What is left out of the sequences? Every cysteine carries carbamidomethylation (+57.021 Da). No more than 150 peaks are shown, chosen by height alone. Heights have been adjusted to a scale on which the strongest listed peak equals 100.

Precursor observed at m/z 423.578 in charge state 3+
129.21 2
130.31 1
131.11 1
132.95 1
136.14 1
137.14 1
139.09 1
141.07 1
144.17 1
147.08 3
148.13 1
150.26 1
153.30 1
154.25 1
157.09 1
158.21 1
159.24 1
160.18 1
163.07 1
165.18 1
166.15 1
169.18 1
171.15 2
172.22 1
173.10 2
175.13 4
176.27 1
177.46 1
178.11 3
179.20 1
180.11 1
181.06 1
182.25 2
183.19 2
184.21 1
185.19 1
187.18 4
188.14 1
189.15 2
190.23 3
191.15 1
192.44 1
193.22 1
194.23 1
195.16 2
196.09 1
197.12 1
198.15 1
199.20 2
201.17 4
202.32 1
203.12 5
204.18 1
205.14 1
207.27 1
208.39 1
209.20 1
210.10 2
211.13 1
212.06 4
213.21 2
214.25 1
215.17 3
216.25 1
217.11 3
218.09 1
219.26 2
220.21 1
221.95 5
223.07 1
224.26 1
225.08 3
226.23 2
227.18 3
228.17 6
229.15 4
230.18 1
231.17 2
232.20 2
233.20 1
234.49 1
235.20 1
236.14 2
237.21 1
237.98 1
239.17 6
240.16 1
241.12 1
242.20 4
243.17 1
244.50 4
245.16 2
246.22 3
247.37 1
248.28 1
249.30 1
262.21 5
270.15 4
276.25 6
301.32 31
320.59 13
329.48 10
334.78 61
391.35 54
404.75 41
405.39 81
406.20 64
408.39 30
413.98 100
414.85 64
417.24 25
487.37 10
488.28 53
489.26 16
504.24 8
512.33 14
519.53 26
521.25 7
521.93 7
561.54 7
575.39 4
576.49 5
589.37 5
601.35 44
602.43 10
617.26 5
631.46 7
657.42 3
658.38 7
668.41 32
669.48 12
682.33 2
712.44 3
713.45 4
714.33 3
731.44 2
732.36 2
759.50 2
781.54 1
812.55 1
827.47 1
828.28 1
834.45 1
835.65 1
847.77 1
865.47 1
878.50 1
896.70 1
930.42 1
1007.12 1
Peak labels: y(1) 175.13 | y(2) 262.21 | y(4) 488.28 | y(5) 601.35 | y(5)^2 301.32 | b(3) 242.20 | b(7) 668.41 | b(7)^2 334.78 | y(3) or b(8)^2 391.35 | y(4)+i 489.26 | y(5)+i 602.43 | b(7)+i 669.48
Sequence: LAGLAELLPESR (confidence 0.98)
PTMs: none
Matched intensity: 31%
Measured neutral mass: 1267.712 Da
Peptide ends: one end was not made by the enzyme
Stretches of unproven order: L1-G3, L4-L7, P9-E10

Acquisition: The proteins underwent trypsin digestion. The measurements were made on LTQ Orbitrap Velos. Fragment masses are of low resolution, good to about 0.5 m/z.